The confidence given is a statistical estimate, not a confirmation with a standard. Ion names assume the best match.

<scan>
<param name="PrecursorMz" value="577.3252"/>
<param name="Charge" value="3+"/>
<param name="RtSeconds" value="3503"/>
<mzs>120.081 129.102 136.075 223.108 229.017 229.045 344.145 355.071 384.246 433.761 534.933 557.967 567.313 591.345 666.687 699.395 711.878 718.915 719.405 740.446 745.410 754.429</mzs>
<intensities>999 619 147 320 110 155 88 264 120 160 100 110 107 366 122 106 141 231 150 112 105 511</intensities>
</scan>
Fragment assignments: {"y2 +FG": 223.11, "b11²⁺": 591.35, "b14²⁺ +PTG": 718.92, "b15²⁺ +A": 754.43, "immonium F": 120.08}
Interpretation: KAEGKVRLLADPTGAFG [60%]; something unlisted [40%]
Neutral mass: 1728.954 Da

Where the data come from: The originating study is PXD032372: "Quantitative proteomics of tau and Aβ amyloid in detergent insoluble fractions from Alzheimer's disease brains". The sample derives from Homo sapiens. Recorded for this sample: material: frontal cortex; clinical group: Alzheimer's disease. Enzyme: Lys-N. Mass spectrometer Orbitrap Eclipse, fragmentation HCD.